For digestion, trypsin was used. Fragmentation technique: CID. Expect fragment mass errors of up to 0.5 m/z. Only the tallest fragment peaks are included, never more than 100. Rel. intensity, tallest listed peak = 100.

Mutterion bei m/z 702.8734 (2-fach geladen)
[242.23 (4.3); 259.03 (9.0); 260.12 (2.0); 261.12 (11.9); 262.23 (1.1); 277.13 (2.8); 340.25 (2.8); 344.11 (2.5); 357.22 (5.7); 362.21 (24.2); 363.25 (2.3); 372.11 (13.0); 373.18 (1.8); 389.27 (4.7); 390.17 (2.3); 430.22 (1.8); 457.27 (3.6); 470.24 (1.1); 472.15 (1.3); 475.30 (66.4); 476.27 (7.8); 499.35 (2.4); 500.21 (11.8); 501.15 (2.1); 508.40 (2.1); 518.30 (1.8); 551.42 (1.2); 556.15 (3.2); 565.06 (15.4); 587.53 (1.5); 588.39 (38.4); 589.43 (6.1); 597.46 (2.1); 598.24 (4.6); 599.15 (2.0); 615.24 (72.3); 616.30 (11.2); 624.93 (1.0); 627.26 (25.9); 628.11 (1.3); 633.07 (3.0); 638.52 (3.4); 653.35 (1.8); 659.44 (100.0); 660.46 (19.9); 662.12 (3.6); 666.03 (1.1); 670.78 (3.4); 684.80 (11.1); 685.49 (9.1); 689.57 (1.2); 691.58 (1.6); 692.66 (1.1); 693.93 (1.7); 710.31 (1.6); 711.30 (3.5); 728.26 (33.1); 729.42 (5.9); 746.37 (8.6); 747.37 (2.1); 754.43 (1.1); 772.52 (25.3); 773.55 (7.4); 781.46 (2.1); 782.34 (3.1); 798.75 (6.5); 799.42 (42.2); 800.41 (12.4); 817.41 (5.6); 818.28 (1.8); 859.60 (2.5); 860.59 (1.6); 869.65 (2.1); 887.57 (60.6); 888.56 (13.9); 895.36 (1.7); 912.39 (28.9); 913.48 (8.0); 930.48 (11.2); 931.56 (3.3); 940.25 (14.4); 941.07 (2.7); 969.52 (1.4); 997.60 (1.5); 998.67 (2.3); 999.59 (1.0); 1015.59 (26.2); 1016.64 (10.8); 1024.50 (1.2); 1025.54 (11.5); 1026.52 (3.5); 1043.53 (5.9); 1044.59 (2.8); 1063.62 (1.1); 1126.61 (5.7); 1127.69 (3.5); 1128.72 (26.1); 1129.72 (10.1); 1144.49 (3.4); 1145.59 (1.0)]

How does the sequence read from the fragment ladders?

The neutral mass is 1403.732 Da for the 2+ precursor at m/z 702.8734.

y series, C-terminal residue first, counted from water plus a proton (19.018):
y ion 261.12: +242.10 = a gap consistent with E + L/I, or K/Q + N
y ion 475.30: +214.18 = a gap consistent with D + V, or L/I + T
y ion 588.39: +113.09 = L/I
y ion 659.44: +71.05 = A
y ion 772.52: +113.08 = L/I
y ion 887.57: +115.05 = D
y ion 1015.59: +128.02 = K/Q
y ion 1128.72: +113.13 = L/I
Between the last y ion and the whole peptide (MH+): 276.02 = a gap consistent with E + F, or E + M(+15.99), or L/I + Y

Starting from a proton (1.007), the b series reads from the N-terminus:
b2 277.13: +276.12 = a gap consistent with E + F, or E + M(+15.99), or L/I + Y
b3 390.17: +113.04 = L/I
b ion 746.37: +356.20 = unidentified residues
b ion 817.41: +71.04 = A
b ion 930.48: +113.07 = L/I
b ion 1043.53: +113.05 = L/I
b ion 1144.49: +100.96 = T
Between the last b ion and the whole peptide (MH+ - H2O): 242.24 = a gap consistent with E + L/I, or K/Q + N

Partial sequence: (276.12 Da)L(K/Q)DLALLT(242.10 Da). Each L may be isoleucine.

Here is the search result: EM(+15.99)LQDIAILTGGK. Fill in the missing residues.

276.12 = EM(+15.99) (calculated 276.078)
242.10 = GGK (calculated 242.138)
The whole peptide comes to 1403.733 Da, against 1403.732 measured.

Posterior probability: 0.99
Explained peaks: 261.12 y3 +GGK, 475.30 y5 +LT, 588.39 y6 +I, 659.44 y7 +A, 772.52 y8 +I, 887.57 y9 +D, 1015.59 y10 +Q, 508.40 y10^2+, 1128.72 y11 +L, 565.06 y11^2+, 638.52 y12^2+ +M(+15.99), 277.13 b2 +EM(+15.99), 390.17 b3 +L, 746.37 b6 +QDI, 817.41 b7 +A, 930.48 b8 +I, 1043.53 b9 +L, 1144.49 b10 +T, 457.27 y5-H2O, 998.67 y10-NH3, 259.03 b2-H2O, 372.11 b3-H2O, 500.21 b4-H2O, 615.24 b5-H2O, 728.26 b6-H2O, 799.42 b7-H2O, 912.39 b8-H2O, 1025.54 b9-H2O, 1126.61 b10-H2O, 362.21 y4 or a3, 373.18 b3-H2O isotope, 476.27 y5 isotope, 589.43 y6 isotope, 660.46 y7 isotope, 747.37 b6 isotope, 773.55 y8 isotope, 818.28 b7 isotope, 888.56 y9 isotope, 931.56 b8 isotope, 999.59 y10-NH3 isotope, 1016.64 y10 isotope, 1044.59 b9 isotope, 1129.72 y11 isotope, 1145.59 b10 isotope